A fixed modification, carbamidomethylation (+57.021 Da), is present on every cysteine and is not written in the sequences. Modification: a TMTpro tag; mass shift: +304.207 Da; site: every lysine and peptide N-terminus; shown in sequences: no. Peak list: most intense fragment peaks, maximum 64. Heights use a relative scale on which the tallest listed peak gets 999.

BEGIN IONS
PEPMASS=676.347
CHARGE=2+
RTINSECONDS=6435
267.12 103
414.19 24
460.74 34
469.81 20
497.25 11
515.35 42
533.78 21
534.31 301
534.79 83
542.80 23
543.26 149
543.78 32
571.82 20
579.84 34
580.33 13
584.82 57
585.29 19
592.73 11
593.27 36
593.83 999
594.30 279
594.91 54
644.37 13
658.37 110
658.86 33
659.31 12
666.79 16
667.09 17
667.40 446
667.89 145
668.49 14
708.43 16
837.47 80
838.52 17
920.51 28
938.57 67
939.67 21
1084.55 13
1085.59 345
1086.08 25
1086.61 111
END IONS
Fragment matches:
y2 267.12
y3 414.19
y4 515.35
b4 708.43
b5 837.47
b6 938.57
b7 1085.59
y4-H2O 497.25
b6-H2O 920.51
precursor-H2O++ 667.40
b5 isotope 838.52
b6 isotope 939.67
Putative peptide: AFNAETFTF
Probability: 99%
Molecular formula: C58[13C]7H91N11[15N]2O18; Intensity explained: 31%; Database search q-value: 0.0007; Peptide ends: one end was not made by the enzyme; Residues whose order the peaks leave open: A1-A4, T8-F9

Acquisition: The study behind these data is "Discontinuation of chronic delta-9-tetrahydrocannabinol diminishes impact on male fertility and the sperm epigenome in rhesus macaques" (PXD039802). Biological source: Macaca mulatta. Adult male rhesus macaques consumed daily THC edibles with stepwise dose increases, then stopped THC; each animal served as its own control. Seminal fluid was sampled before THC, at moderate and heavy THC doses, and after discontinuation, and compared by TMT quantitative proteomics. Peptides were generated by digestion with trypsin. Data were collected on Orbitrap Fusion. The fragment scans are low resolution (about ±0.5 m/z).